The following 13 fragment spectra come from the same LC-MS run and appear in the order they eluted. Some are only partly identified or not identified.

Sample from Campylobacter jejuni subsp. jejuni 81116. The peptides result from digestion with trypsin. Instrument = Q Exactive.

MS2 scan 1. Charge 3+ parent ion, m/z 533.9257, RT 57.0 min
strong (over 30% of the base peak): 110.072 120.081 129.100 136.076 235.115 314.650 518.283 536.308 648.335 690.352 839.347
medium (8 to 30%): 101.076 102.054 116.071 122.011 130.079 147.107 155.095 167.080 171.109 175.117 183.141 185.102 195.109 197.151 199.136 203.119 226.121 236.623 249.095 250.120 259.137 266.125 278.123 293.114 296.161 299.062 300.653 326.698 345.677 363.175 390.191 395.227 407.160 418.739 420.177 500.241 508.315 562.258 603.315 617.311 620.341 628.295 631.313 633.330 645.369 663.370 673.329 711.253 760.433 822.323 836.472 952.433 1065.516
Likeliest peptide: KNYELLC(mmts)GDNTRK (90%)
Molecular formula: C66H110N20O22S2; Monoisotopic mass: 1598.7545 Da; Protein match: Serotransferrin (TF, Q29443); Protein's organism: Bos taurus
Annotation:
- 633.330: y5
- 690.352: y6
- 345.677: y6^2
- 839.347: y7
- 420.177: y7^2
- 952.433: y8
- 1065.516: y9
- 648.335: b5
- 673.329: y6-NH3
- 822.323: y7-NH3
- 226.121: b2-NH3
- 631.313: b5-NH3
- 620.341: a5
- 102.054: imm E
- 136.076: imm Y

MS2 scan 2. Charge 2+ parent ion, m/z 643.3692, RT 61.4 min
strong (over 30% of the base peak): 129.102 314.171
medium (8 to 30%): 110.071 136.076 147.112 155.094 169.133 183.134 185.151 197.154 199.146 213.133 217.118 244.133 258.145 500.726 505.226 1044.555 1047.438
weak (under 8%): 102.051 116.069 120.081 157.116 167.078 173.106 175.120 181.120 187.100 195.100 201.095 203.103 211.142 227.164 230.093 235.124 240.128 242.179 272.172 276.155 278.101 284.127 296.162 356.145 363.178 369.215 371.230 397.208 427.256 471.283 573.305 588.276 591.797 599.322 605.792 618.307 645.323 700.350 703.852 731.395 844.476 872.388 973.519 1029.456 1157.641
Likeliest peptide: KIAEILINDEK (90%)
Molecular formula: C57H100N14O19; Monoisotopic mass: 1284.7289 Da
Annotation:
- 147.112: y1
- 276.155: y2
- 505.226: y4
- 618.307: y5
- 731.395: y6
- 844.476: y7
- 973.519: y8
- 1044.555: y9
- 1157.641: y10
- 129.102: y1-H2O
- 258.145: y2-H2O

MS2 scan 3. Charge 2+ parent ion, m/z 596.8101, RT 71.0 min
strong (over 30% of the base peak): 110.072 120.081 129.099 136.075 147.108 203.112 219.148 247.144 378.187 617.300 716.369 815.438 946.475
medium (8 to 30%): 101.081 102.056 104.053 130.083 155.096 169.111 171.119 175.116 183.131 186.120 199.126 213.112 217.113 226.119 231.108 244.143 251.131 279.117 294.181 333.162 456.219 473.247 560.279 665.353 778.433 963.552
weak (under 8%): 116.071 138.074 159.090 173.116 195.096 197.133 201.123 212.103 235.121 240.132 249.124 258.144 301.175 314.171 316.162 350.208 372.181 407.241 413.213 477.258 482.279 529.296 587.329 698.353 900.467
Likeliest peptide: VFMVVGSPGGSR (99%)
Molecular formula: C52H85N15O15S; Monoisotopic mass: 1191.6070 Da
Annotation:
- 175.116: y1
- 473.247: y5
- 560.279: y6
- 617.300: y7
- 716.369: y8
- 815.438: y9
- 946.475: y10
- 247.144: b2
- 378.187: b3
- 477.258: b4
- 244.143: y2-H2O
- 456.219: y5-NH3
- 698.353: y8-H2O
- 219.148: a2
- 212.103: int. PGG
- 279.117: int. FM
- 104.053: imm M
- 120.081: imm F

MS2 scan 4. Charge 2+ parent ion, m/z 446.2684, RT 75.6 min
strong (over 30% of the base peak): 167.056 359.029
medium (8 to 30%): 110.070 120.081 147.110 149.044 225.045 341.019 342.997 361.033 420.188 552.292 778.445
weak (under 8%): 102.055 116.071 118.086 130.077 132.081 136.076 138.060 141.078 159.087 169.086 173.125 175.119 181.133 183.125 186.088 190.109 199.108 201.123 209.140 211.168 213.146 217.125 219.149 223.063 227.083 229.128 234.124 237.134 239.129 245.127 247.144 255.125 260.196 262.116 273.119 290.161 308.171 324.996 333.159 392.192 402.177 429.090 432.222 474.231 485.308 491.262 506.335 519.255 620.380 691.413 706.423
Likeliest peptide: ISANFVLK (90%)
Molecular formula: C42H70N10O11; Monoisotopic mass: 890.5226 Da; Protein match: Aminodeoxyfutalosine nucleosidase (pfs, Q0PC20); Protein's organism: Campylobacter jejuni
Annotation:
- 147.110: y1
- 260.196: y2
- 506.335: y4
- 620.380: y5
- 691.413: y6
- 778.445: y7
- 201.123: b2
- 173.125: a2
- 120.081: imm F

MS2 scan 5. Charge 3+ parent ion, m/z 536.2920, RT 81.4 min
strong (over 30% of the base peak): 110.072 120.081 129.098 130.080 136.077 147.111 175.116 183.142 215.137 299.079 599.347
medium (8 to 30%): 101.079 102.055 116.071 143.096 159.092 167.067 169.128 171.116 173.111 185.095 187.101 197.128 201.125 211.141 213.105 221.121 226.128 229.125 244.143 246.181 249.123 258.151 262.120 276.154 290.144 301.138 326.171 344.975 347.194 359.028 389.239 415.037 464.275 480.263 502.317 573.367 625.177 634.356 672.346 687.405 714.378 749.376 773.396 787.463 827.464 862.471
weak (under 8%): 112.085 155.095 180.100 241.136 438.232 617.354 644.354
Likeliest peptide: IM(ox)RPSATFNAILEK (50%); else IM(ox)RPSATFNAIIEK (50%)
The sequence fits with Ile and with Leu.
Annotation, assuming the first:
- 147.111: y1
- 276.154: y2
- 389.239: y3
- 502.317: y4
- 573.367: y5
- 687.405: y6
- 672.346: b6
- 773.396: b7
- 197.128: b2-CH4SO
- 644.354: a6
- 102.055: imm E
- 120.081: imm F

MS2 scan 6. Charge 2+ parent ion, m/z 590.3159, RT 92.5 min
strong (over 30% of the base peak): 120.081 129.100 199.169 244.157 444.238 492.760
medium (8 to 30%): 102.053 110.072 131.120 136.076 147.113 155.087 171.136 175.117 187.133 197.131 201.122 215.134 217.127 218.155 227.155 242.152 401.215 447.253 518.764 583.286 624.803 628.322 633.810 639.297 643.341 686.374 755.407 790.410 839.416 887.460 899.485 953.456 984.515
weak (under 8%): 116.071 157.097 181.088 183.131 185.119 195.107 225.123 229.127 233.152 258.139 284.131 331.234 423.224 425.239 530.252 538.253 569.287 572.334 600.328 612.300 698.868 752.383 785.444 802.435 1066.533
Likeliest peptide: LLNSITDFEK (99%)
Molecular formula: C53H86N12O18; Monoisotopic mass: 1178.6183 Da
Annotation:
- 147.113: y1
- 423.224: y3
- 538.253: y4
- 639.297: y5
- 752.383: y6
- 839.416: y7
- 953.456: y8
- 1066.533: y9
- 120.081: imm F

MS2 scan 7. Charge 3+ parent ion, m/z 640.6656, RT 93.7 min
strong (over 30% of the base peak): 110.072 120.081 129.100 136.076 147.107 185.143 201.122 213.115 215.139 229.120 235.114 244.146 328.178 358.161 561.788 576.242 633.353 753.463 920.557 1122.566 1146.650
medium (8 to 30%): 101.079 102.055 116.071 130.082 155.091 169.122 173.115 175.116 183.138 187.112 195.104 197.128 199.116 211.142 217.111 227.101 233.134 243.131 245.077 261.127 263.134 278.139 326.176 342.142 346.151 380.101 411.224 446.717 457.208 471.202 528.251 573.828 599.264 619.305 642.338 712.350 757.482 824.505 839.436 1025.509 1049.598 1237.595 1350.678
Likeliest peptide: IEDLVIDPDEEKITYK (90%)
Molecular formula: C86H138N18O31; Monoisotopic mass: 1918.9775 Da
Annotation:
- 411.224: y3
- 1025.509: y8
- 1122.566: y9
- 561.788: y9^2
- 1237.595: y10
- 619.305: y10^2
- 1350.678: y11
- 839.436: y14^2
- 243.131: b2
- 358.161: b3
- 215.139: a2
- 599.264: int. PDEEK
- 712.350: int. PDEEKI
- 102.055: imm E
- 136.076: imm Y

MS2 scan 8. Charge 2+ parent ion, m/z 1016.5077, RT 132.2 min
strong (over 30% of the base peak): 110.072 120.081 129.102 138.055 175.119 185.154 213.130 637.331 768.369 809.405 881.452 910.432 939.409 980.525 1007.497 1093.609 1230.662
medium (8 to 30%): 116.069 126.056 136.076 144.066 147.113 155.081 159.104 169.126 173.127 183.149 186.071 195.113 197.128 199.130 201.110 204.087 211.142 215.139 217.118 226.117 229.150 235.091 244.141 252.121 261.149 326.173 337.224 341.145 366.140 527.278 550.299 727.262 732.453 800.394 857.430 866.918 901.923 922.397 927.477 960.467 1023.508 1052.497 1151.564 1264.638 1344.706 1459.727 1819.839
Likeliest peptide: LVSDGTDNHLVLMSFLDR (99%)
Molecular formula: C88H142N24O29S; Monoisotopic mass: 2031.0095 Da; Protein match: Serine hydroxymethyltransferase (glyA, A8FKI9); Protein's organism: Campylobacter jejuni
Annotation:
- 175.119: y1
- 550.299: y4
- 637.331: y5
- 768.369: y6
- 881.452: y7
- 980.525: y8
- 1093.609: y9
- 1230.662: y10
- 1344.706: y11
- 1459.727: y12
- 809.405: y14^2
- 866.918: y15^2
- 910.432: y16^2
- 939.409: b9
- 1052.497: b10
- 1151.564: b11
- 1264.638: b12
- 800.394: y14-H2O^2
- 901.923: y16-NH3^2
- 922.397: b9-NH3
- 1007.497: precursor-H2O^2
- 110.072: imm H
- 120.081: imm F

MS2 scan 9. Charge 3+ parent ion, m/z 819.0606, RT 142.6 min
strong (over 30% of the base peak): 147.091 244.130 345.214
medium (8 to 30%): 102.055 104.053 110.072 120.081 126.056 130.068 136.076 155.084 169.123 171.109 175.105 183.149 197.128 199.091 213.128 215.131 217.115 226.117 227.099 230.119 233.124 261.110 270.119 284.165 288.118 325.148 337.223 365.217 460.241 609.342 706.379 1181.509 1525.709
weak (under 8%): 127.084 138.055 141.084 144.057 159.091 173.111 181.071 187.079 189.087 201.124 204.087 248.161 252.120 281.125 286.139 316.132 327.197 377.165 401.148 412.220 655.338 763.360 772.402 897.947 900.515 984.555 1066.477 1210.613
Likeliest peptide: ESAMELGLVGEEDFNKFVDPTK (90%)
Molecular formula: C108H167N25O38S; Monoisotopic mass: 2454.1625 Da; Protein match: Fumarate hydratase class II (fumC, A0AAN3CLQ8); Protein's organism: Campylobacter jejuni
Annotation:
- 248.161: y2
- 345.214: y3
- 173.111: y3^2
- 460.241: y4
- 706.379: y6
- 1210.613: y10
- 1525.709: y13
- 763.360: y13^2
- 897.947: y16^2
- 288.118: b3
- 401.148: b4-H2O
- 102.055: a1
- 189.087: a2
- 286.139: int. VGE
- 104.053: imm M
- 120.081: imm F

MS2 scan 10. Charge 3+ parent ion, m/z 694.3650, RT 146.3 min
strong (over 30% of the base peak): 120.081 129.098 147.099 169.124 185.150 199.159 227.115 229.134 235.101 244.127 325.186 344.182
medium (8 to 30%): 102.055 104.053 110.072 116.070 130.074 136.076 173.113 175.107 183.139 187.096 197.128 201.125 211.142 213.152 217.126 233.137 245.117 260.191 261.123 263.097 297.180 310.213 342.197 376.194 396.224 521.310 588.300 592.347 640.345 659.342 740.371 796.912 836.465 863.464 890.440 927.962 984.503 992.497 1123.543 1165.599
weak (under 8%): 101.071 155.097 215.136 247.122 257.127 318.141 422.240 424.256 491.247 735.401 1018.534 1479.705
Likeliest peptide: LIDFLANEFKDETGIDLK (90%)
Molecular formula: C95H149N21O31; Monoisotopic mass: 2080.0728 Da; Protein match: Chaperone protein DnaK (dnaK, A8FLH2); Protein's organism: Campylobacter jejuni
Annotation:
- 260.191: y2
- 890.440: y8
- 1018.534: y9
- 1165.599: y10
- 1479.705: y13
- 740.371: y13^2
- 796.912: y14^2
- 927.962: y16^2
- 984.503: y17^2
- 342.197: b3
- 102.055: imm E
- 120.081: imm F

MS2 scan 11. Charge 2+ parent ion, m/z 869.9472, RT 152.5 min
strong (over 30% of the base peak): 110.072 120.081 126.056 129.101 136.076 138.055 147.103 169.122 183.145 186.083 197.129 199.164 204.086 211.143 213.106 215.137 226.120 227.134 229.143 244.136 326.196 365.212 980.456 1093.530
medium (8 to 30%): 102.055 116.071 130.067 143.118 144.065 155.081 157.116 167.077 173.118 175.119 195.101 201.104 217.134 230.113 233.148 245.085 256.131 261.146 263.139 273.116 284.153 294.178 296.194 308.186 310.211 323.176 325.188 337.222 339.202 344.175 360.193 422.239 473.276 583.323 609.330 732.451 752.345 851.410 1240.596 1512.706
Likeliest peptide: IIGNTFIEVFEEEAK (90%)
Molecular formula: C80H123N17O26; Monoisotopic mass: 1737.8825 Da; Protein match: GMP synthase [glutamine-hydrolyzing] (guaA, A8FMV3); Protein's organism: Campylobacter jejuni
Annotation:
- 752.345: y6
- 851.410: y7
- 980.456: y8
- 1093.530: y9
- 1240.596: y10
- 1512.706: y13
- 129.101: y1-H2O
- 102.055: imm E
- 120.081: imm F

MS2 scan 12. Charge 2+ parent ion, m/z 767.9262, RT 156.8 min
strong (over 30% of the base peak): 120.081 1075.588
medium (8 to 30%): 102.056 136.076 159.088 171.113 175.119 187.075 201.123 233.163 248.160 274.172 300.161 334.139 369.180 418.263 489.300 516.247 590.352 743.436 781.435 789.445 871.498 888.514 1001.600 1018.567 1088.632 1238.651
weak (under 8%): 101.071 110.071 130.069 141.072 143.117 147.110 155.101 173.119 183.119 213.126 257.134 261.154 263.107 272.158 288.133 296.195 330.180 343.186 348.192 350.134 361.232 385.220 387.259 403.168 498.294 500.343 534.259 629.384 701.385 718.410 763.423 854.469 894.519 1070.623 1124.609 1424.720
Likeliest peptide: ADFISLVAQTAGLTK (99%)
Molecular formula: C69H115N17O22; Monoisotopic mass: 1533.8403 Da; Protein match: DNA-binding protein HU (hup, Q46121); Protein's organism: Campylobacter jejuni
Annotation:
- 248.160: y2
- 418.263: y4
- 489.300: y5
- 590.352: y6
- 718.410: y7
- 789.445: y8
- 888.514: y9
- 1001.600: y10
- 1088.632: y11
- 334.139: b3
- 534.259: b5
- 701.385: y7-NH3
- 871.498: y9-NH3
- 1070.623: y11-H2O
- 516.247: b5-H2O
- 143.117: int. VA-CO
- 171.113: int. VA
- 201.123: int. IS
- 272.158: int. GLT
- 330.180: int. FIS-H2O
- 348.192: int. FIS
- 101.071: imm Q
- 120.081: imm F

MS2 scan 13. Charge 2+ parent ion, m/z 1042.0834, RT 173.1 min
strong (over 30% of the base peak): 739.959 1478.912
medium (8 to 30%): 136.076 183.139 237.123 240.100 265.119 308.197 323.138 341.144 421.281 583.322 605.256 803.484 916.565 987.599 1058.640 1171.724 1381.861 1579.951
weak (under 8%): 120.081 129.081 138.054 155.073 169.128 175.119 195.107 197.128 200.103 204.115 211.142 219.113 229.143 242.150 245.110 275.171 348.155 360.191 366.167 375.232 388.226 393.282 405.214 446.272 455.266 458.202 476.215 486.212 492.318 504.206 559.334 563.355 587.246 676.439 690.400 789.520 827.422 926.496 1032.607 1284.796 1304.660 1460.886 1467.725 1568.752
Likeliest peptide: (pyro)-QQTYTPPLLAAILMLASLR (99%)
Molecular formula: C96H159N23O26S; Monoisotopic mass: 2082.1547 Da
Annotation:
- 175.119: y1
- 375.232: y3
- 446.272: y4
- 690.400: y6
- 803.484: y7
- 916.565: y8
- 987.599: y9
- 1058.640: y10
- 1171.724: y11
- 1284.796: y12
- 1381.861: y13
- 1478.912: y14
- 739.959: y14^2
- 1579.951: y15
- 240.100: b2
- 341.144: b3
- 504.206: b4
- 605.256: b5
- 1460.886: y14-H2O
- 323.138: b3-H2O
- 587.246: b5-H2O
- 476.215: a4
- 211.142: int. PL
- 237.123: int. TY-CO
- 265.119: int. TY
- 308.197: int. PPL
- 348.155: int. TYT-H2O
- 366.167: int. TYT
- 421.281: int. PPLL
- 492.318: int. PPLLA
- 563.355: int. PPLLAA
- 136.076: imm Y